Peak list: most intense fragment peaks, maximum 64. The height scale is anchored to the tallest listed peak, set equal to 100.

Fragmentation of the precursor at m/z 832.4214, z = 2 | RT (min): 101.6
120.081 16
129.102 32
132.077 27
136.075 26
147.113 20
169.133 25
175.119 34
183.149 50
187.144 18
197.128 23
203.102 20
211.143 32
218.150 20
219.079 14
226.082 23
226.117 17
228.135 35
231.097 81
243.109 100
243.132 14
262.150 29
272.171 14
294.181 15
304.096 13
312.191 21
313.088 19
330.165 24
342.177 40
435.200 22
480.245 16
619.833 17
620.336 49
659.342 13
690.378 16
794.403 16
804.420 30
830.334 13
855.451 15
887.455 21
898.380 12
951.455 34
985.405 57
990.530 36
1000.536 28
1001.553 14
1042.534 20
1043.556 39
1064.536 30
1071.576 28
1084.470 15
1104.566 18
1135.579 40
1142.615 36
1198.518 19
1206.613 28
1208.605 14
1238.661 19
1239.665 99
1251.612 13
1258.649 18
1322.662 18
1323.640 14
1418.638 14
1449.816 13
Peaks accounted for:
* 175.119 = y1
* 262.150 = y2
* 690.378 = y6
* 804.420 = y7
* 951.455 = y8
* 1064.536 = y9
* 1135.579 = y10
* 1206.613 = y11
* 231.097 = b2
* 330.165 = b3
* 887.455 = y8-CH4SO
* 1000.536 = y9-CH4SO
* 1071.576 = y10-CH4SO
* 1142.615 = y11-CH4SO
* 203.102 = a2
Peptide matches:
* TEVQAALM(ox)NSDLLSR (99%)
PTMs: oxidation on M8
Formula: C68H118N20O26S
Monoisotopic mass: 1662.8247 Da
Backbone bonds with an ion: 10 of 14
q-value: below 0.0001
Measured neutral mass: 1662.828 Da

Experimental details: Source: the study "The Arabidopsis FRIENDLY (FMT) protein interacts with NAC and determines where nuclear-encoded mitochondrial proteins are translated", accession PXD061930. organism=Arabidopsis thaliana. Sample details: material: seedlings; time: 8 days growth, 6 h biotin labelling; medium: liquid medium; extract: streptavidin-purified biotinylated proteins, on-bead trypsin digest. Digestion enzyme: trypsin. Measured on Q Exactive Plus.